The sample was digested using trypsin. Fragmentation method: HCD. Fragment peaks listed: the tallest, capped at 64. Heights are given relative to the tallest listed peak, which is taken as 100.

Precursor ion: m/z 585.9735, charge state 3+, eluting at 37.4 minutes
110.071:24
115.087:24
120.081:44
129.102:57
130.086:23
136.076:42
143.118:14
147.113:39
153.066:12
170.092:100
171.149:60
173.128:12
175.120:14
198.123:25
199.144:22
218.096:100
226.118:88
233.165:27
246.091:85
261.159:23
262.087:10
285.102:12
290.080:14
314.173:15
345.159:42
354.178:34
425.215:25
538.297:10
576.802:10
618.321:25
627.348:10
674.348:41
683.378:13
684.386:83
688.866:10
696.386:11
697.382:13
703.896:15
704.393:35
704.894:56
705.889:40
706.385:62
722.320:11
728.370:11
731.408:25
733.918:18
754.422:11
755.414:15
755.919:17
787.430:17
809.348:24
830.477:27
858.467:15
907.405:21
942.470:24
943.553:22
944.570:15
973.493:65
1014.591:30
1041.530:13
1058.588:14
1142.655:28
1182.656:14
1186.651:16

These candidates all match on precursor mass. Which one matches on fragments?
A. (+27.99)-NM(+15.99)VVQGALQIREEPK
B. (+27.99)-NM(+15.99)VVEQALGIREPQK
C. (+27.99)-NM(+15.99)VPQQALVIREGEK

Option C. b and y ions that find a matching peak: 4 for A, 4 for B and 10 for C.

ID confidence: highly likely
Ion assignments: y1-H2O (129.102), y1-NH3 (130.086), y1 (147.113), a2 (262.087), b2 (290.080), y5 (618.321), y11-NH3++ (627.348), y12++ (684.386), y6 (731.408), y13++ (733.918), y7 (830.477), y8 (943.553), y9 (1014.591), y10 (1142.655)